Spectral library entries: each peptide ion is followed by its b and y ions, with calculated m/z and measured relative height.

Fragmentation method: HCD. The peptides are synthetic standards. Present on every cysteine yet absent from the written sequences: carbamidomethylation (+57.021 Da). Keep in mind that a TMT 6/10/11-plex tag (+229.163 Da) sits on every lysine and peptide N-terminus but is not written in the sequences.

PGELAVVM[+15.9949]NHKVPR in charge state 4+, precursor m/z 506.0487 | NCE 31
513.29 (100) b3;
613.36 (100) y8²⁺;
697.41 (92) b5;
698.41 (81) y10²⁺;
626.37 (77) b4;
662.89 (73) y9²⁺;
563.82 (56) y7²⁺;
490.30 (44) y6²⁺;
796.48 (35) b6;
409.24 (23) y8³⁺;
442.26 (15) y9³⁺;
272.17 (13) y2;
433.28 (13) y5²⁺;
465.94 (13) y10³⁺;
384.24 (12) b2;
175.12 (8) y1;
584.01 (8) b12³⁺;
364.75 (6) y4²⁺;
376.22 (6) y7³⁺;
550.98 (6) b11³⁺;
895.55 (6) b7;
371.24 (4) y3;
503.64 (4) y11³⁺;
754.95 (4) y11²⁺;
647.34 (2) b10²⁺

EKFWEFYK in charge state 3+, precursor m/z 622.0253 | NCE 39
589.83 (100) b5²⁺;
376.28 (90) y1;
686.41 (87) y3;
539.34 (81) y2;
815.45 (59) y4;
432.27 (54) b3²⁺;
359.21 (46) b1;
525.31 (41) b4²⁺;
358.74 (38) b2²⁺;
1001.53 (33) y5;
663.37 (31) b6²⁺;
1178.66 (26) b5;
716.47 (25) b2;
863.54 (25) b3;
1148.60 (19) y6;
1049.62 (17) b4;
753.43 (16) y7²⁺;
1325.73 (8) b6;
744.90 (7) b7²⁺;
1505.86 (3) y7

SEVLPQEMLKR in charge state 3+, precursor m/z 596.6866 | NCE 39
658.40 (100) b4;
545.31 (86) b3;
565.83 (57) y7²⁺;
446.24 (52) b2;
388.75 (43) y4²⁺;
175.12 (40) y1;
1130.66 (36) y7;
807.47 (23) b10²⁺;
622.37 (21) y8²⁺;
671.91 (15) y9²⁺;
645.46 (14) y3;
317.20 (12) b1;
736.43 (10) y10²⁺;
1012.55 (7) b7;
883.51 (6) b6;
776.50 (5) y4;
905.54 (5) y5;
1243.74 (5) y8;
1143.59 (4) b8;
323.23 (3) y3²⁺;
453.28 (3) y5²⁺;
532.38 (3) y2;
1033.60 (3) y6;
266.69 (2) y2²⁺;
1256.68 (2) b9

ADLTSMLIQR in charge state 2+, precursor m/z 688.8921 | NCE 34
961.55 (100) y8;
416.23 (72) b2;
848.44 (59) b6;
175.12 (50) y1;
717.40 (26) b5;
1074.61 (24) b8;
301.21 (21) b1;
1076.58 (18) y9;
529.32 (14) b3;
1202.67 (13) b9;
747.42 (12) y6;
630.37 (10) b4;
303.18 (8) y2;
660.39 (8) y5

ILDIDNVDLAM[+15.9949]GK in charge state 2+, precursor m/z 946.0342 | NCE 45
571.37 (100) b3;
343.25 (85) b1;
433.30 (32) y2;
456.34 (28) b2;
799.48 (28) b5;
376.28 (17) y1;
913.52 (13) b6;
1127.61 (11) b8;
684.45 (9) b4;
1012.59 (3) b7